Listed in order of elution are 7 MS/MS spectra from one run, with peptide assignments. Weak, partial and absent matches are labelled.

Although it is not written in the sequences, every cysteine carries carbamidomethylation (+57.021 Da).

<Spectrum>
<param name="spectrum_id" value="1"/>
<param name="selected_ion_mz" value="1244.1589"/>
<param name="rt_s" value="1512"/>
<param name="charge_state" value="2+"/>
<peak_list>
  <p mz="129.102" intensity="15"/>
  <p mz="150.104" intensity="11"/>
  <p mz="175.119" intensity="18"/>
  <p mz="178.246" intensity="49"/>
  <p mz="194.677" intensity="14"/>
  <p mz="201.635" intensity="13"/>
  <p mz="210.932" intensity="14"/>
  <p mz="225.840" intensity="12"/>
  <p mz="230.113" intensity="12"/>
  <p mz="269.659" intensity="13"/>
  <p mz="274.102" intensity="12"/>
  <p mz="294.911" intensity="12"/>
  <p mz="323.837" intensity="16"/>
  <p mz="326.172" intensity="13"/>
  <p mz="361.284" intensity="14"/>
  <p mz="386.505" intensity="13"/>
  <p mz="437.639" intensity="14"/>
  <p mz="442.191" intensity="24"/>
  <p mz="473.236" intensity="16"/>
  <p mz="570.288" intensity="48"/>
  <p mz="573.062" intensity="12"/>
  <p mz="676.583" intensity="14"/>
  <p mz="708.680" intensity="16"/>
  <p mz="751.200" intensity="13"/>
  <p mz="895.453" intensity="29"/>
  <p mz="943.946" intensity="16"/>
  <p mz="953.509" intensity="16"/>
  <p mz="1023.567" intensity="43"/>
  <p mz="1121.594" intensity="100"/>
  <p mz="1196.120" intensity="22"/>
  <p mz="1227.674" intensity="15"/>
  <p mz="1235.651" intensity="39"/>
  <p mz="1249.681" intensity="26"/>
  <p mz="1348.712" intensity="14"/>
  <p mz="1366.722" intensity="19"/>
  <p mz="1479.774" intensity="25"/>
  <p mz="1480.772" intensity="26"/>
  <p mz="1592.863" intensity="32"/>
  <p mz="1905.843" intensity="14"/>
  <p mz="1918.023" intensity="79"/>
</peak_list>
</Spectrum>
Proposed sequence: QAQNKPEVITEKPAGTETVYKR
Estimated confidence: 0.90
Precursor error: -3.9 ppm | Explained intensity: 58% | Backbone bonds with an ion: 8 of 21
Ion assignments: 175.119 (y1); 230.113 (AGT internal); 326.172 (PEV internal); 570.288 (b5); 895.453 (b8); 953.509 (y8); 1023.567 (y18++); 1121.594 (y10); 1235.651 (precursor-NH3++); 1249.681 (y11); 1348.712 (b12-H2O); 1366.722 (b12); 1479.774 (y13); 1480.772 (y13 iso1); 1592.863 (y14); 1918.023 (y17)

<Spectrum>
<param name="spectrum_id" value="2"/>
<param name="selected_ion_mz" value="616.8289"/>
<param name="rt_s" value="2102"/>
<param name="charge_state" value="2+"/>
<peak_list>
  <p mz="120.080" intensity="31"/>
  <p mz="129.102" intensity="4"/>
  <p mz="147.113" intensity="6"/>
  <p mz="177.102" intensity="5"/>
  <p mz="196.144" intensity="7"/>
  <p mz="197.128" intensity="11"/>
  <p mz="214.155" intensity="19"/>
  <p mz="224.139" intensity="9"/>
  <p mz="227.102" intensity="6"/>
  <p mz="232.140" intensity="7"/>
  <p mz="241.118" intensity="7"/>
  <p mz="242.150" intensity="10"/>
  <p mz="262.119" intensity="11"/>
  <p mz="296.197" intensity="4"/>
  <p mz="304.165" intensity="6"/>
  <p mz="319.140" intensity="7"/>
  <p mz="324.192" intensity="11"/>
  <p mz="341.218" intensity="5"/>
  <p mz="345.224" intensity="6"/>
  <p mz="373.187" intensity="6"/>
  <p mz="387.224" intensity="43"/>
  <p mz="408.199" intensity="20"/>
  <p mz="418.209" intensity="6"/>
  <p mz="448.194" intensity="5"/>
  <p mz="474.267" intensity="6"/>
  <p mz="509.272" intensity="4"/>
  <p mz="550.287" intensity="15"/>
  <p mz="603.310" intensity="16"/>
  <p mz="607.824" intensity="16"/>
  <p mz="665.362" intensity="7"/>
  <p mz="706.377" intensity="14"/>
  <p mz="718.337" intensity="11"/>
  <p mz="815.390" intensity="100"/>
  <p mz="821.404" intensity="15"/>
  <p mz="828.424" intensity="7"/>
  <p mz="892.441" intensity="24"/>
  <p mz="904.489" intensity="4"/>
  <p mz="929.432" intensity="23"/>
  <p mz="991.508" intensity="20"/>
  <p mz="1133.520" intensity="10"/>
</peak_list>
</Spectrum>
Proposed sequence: QLVADGVYPE(+14.02)K
Estimated confidence: 0.90
Precursor error: -1.3 ppm | Explained intensity: 43% | Backbone bonds with an ion: 7 of 10
Ion assignments: 129.102 (y1-H2O); 147.113 (y1); 214.155 (a2); 224.139 (b2-H2O); 241.118 (PE(+14.02) internal); 242.150 (b2); 324.192 (b3-NH3); 341.218 (b3); 387.224 (y3); 509.272 (b5-H2O); 550.287 (y4); 607.824 (precursor-H2O++); 665.362 (b7-H2O); 706.377 (y6); 821.404 (y7); 828.424 (b8-H2O); 892.441 (y8); 991.508 (y9)

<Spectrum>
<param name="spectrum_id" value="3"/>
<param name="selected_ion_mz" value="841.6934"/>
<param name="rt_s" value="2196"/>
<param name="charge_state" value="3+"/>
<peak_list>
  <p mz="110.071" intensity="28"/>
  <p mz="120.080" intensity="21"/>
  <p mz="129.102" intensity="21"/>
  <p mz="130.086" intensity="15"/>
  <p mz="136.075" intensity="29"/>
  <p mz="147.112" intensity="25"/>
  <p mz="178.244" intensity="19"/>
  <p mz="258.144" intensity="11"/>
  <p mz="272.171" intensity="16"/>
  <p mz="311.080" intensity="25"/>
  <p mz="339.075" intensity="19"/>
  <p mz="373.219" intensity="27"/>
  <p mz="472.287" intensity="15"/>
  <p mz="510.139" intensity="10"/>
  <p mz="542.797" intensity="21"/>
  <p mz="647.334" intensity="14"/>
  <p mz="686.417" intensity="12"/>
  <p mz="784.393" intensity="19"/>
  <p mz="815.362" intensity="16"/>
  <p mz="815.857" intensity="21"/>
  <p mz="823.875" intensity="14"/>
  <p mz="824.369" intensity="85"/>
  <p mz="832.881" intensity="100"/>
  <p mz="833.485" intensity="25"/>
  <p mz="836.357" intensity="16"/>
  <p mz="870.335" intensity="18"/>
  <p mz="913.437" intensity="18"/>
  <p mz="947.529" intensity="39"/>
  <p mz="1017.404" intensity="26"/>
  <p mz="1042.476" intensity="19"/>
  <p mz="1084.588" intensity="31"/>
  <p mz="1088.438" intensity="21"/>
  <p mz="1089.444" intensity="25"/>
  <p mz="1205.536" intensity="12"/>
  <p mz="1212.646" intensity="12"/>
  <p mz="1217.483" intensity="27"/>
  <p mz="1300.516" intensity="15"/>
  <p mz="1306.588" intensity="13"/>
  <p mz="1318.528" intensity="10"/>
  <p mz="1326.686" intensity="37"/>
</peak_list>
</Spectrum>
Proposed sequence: (-18.01)-EDFSGTHNFAETYEEHSVNAEK
Estimated confidence: 0.30
Next best: none of these (0.70)
Ion assignments: 110.071 (imm. H); 120.080 (imm. F); 129.102 (y1-H2O); 130.086 (y1-NH3); 136.075 (imm. Y); 147.112 (y1); 258.144 (y2-H2O); 647.334 (y6); 784.393 (y7); 870.335 (b8); 913.437 (y8); 1017.404 (b9); 1042.476 (y9); 1088.438 (b10); 1089.444 (b10 iso1); 1205.536 (y10); 1217.483 (b11); 1300.516 (b12-H2O); 1306.588 (y11); 1318.528 (b12)

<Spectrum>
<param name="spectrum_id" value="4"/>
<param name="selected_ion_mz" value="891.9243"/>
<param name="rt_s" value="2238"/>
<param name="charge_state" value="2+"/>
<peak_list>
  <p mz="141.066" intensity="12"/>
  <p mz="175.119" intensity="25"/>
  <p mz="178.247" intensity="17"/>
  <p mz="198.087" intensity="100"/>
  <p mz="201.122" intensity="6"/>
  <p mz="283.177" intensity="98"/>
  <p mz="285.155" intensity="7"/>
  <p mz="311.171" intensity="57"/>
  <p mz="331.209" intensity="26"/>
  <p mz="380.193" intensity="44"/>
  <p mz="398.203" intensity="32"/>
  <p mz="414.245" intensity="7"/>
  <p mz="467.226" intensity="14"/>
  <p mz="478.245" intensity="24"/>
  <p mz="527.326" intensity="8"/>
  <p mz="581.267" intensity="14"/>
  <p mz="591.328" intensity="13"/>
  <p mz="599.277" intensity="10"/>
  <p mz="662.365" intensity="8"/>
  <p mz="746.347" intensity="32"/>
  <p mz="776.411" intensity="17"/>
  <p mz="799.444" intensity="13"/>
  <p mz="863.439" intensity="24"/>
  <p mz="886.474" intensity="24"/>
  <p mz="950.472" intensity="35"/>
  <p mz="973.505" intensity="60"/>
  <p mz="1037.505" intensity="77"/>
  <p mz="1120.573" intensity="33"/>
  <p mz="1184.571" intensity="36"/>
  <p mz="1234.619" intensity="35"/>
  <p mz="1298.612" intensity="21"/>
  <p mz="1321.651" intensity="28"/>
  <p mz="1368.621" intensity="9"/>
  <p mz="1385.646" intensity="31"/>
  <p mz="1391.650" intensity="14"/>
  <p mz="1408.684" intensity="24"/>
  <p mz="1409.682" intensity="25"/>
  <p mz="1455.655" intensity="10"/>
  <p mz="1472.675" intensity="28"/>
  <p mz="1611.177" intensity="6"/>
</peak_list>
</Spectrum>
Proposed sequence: (+26.02)-GGGLSSNFSSSNAIM(+15.99)GVR
Estimated confidence: 0.90
Precursor error: -1.5 ppm | Explained intensity: 96% | Backbone bonds with an ion: 15 of 17
Ion assignments: 141.066 (b2); 175.119 (y1); 198.087 (b3); 201.122 (LS internal); 283.177 (a4); 311.171 (b4); 331.209 (y3); 380.193 (b5-H2O); 398.203 (b5); 414.245 (y4-CH4SO); 467.226 (b6-H2O); 478.245 (y4); 527.326 (y5-CH4SO); 581.267 (b7-H2O); 591.328 (y5); 599.277 (b7); 662.365 (y6); 746.347 (b8); 776.411 (y7); 799.444 (y8-CH4SO); 863.439 (y8); 886.474 (y9-CH4SO); 950.472 (y9); 973.505 (y10-CH4SO); 1037.505 (y10); 1120.573 (y11-CH4SO); 1184.571 (y11); 1234.619 (y12-CH4SO); 1298.612 (y12); 1321.651 (y13-CH4SO); 1368.621 (y13-NH3); 1385.646 (y13); 1408.684 (y14-CH4SO); 1409.682 (y14-CH4SO iso1); 1455.655 (y14-NH3); 1472.675 (y14)

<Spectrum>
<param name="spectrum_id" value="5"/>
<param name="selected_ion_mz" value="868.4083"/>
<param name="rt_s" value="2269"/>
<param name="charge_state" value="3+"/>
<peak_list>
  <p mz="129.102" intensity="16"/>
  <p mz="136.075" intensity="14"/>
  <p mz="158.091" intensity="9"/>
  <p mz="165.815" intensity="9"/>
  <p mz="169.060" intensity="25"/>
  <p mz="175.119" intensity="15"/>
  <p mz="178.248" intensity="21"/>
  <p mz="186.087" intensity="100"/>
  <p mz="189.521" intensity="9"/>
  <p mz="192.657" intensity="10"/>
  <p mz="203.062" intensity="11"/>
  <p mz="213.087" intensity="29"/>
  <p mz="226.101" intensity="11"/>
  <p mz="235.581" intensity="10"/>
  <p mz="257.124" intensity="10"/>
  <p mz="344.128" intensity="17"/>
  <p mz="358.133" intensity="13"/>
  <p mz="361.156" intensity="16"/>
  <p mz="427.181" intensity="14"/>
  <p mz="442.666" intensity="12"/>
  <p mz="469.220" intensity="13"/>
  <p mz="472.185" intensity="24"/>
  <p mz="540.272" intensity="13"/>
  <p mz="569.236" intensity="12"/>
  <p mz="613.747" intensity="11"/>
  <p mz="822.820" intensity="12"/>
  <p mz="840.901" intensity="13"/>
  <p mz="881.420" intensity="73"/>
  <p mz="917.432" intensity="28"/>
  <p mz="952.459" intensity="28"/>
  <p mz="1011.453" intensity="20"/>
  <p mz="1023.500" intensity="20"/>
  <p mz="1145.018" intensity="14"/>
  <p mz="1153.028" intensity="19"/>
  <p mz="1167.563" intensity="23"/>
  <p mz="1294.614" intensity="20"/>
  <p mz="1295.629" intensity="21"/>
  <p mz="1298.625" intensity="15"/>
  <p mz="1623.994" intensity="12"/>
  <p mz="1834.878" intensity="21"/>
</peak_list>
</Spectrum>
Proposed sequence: GQIPDMQPAEEIQE(+14.02)AAPEQHSQR
Estimated confidence: 0.35
Next best: none of these (0.65)
Ion assignments: 158.091 (a2); 169.060 (b2-NH3); 175.119 (y1); 186.087 (b2); 213.087 (PD internal); 344.128 (PDM internal); 427.181 (PAEE internal); 472.185 (PDMQ internal); 569.236 (PDMQP internal); 881.420 (y7); 917.432 (y16++); 952.459 (y8); 1023.500 (y9); 1153.028 (y20++); 1294.614 (y11)

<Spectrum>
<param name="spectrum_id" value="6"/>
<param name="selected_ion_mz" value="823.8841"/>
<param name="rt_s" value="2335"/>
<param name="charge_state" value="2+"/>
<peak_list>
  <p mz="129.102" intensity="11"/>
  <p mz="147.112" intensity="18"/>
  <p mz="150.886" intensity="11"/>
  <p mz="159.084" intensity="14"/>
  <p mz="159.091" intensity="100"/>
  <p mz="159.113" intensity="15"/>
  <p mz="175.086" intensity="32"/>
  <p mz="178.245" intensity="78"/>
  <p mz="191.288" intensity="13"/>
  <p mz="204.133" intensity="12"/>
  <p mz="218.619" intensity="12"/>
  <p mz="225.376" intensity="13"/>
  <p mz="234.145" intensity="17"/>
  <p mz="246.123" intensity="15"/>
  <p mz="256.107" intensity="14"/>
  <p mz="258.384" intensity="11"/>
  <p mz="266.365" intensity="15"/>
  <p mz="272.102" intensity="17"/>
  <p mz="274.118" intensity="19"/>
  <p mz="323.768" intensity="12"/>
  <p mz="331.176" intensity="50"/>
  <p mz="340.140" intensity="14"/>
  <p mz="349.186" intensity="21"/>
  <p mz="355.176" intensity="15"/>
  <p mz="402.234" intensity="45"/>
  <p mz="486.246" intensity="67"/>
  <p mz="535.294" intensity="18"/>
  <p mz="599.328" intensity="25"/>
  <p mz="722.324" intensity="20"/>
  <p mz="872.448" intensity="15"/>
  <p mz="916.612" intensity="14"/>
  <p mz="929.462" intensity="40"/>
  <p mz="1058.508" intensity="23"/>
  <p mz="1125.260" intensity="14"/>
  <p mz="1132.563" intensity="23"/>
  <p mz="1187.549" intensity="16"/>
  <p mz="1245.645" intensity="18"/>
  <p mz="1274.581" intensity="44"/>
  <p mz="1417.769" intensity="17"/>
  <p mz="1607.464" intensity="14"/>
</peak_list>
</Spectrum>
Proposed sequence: VSWSEEGCILHW(+15.99)K
Estimated confidence: 0.75
Next best: none of these (0.25)
Ion assignments: 129.102 (y1-H2O); 147.112 (y1); 159.091 (imm. W); 159.113 (a2); 246.123 (SW-CO internal); 256.107 (SW-H2O internal); 274.118 (SW internal); 331.176 (y2-H2O); 340.140 (HW(+15.99) internal); 349.186 (y2); 355.176 (b3-H2O); 486.246 (y3); 599.328 (y4); 722.324 (y11-NH3++); 872.448 (y6); 929.462 (y7); 1058.508 (y8); 1187.549 (y9); 1274.581 (y10)

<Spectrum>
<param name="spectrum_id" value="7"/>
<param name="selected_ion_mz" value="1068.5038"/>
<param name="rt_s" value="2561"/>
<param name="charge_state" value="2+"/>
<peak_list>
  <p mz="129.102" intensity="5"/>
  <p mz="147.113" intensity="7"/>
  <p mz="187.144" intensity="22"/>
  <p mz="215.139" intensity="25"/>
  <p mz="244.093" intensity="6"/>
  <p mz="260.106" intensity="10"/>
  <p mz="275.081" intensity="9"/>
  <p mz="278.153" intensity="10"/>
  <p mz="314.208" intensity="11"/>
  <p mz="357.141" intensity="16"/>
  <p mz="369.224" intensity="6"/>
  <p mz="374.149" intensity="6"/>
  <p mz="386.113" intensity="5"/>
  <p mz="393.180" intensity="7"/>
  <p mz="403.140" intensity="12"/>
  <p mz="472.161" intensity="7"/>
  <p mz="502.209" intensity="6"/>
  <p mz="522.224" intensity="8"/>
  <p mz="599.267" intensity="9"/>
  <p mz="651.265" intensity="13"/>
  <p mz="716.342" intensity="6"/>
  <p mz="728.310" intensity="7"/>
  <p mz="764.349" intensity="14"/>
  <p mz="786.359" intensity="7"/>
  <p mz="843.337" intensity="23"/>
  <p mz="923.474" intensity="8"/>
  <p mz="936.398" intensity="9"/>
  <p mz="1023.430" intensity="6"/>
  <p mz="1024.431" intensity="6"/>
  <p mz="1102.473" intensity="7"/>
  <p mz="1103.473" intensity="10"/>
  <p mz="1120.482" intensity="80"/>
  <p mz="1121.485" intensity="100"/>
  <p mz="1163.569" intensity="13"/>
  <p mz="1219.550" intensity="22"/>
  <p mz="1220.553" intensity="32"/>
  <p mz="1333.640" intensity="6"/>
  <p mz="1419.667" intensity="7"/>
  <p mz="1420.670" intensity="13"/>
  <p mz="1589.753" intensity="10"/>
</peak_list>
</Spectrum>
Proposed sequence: TIVCNQSIVPSGDIEEDMK via the M+1 peak
Estimated confidence: 0.99
Explained intensity: 83% | Backbone bonds with an ion: 13 of 18
Ion assignments: 129.102 (y1-H2O); 147.113 (y1); 187.144 (a2); 215.139 (b2); 260.106 (VC internal); 275.081 (CN internal); 278.153 (y2); 314.208 (b3); 357.141 (PSGD internal); 374.149 (VCN internal); 393.180 (y3); 403.140 (CNQ internal); 502.209 (VCNQ internal); 522.224 (y4); 599.267 (PSGDIE internal); 651.265 (y5); 716.342 (b6); 764.349 (y6); 936.398 (y8); 1023.430 (y9); 1024.431 (y9 iso1); 1102.473 (y10-H2O); 1103.473 (y10-H2O iso1); 1120.482 (y10); 1121.485 (y10 iso1); 1219.550 (y11); 1220.553 (y11 iso1); 1419.667 (y13); 1420.670 (y13 iso1)

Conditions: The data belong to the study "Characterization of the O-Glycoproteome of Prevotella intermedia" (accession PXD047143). The sample was obtained from Prevotella intermedia ATCC 25611 = DSM 20706. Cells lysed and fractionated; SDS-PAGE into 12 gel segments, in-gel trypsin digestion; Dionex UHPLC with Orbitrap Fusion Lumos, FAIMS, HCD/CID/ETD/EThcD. Protease: trypsin. Tandem mass spectra were obtained on Orbitrap Fusion Lumos.